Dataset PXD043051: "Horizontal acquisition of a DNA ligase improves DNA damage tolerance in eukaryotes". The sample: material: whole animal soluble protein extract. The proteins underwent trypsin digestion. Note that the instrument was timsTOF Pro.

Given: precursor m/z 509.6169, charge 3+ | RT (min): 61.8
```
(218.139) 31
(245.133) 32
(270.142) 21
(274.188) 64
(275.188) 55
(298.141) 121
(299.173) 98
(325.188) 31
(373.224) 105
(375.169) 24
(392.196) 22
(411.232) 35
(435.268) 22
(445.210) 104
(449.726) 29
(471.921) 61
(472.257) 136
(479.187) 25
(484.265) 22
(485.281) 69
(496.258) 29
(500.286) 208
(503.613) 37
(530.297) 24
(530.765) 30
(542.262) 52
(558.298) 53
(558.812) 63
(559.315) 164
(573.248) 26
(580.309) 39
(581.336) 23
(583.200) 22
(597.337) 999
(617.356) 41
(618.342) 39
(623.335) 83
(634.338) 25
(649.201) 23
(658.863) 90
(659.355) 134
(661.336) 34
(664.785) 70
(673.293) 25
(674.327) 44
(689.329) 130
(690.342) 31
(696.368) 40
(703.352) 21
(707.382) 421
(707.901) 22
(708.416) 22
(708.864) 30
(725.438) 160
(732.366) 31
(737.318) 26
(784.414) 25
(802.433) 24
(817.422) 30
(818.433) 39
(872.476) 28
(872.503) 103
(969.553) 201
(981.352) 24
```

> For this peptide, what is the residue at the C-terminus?
It is arginine (R).

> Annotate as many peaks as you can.
274.188 [y2 +VR], 500.286 [y4 +PE], 597.337 [y5 +P], 299.173 [y5^2+], 725.438 [y6 +K], 872.503 [y7 +F], 969.553 [y8 +P], 485.281 [y8^2+], 558.812 [y9^2+ +F], 623.335 [y10^2+ +E], 658.863 [y11^2+ +A], 707.382 [y12^2+ +P], 471.921 [y12^3+], 411.232 [b4], 558.298 [b5 +F], 580.309 [y5-NH3], 708.416 [y6-NH3], 784.414 [b7-H2O], 530.297 [a5], 503.613 [prec-H2O^3+], 298.141 [int. PAE], 373.224 [int. PFK], 392.196 [int. FPF], 445.210 [int. PAEF], 542.262 [int. PAEFP], 689.329 [int. PAEFPF]

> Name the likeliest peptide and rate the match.
- LPAEFPFKPPEVR	99%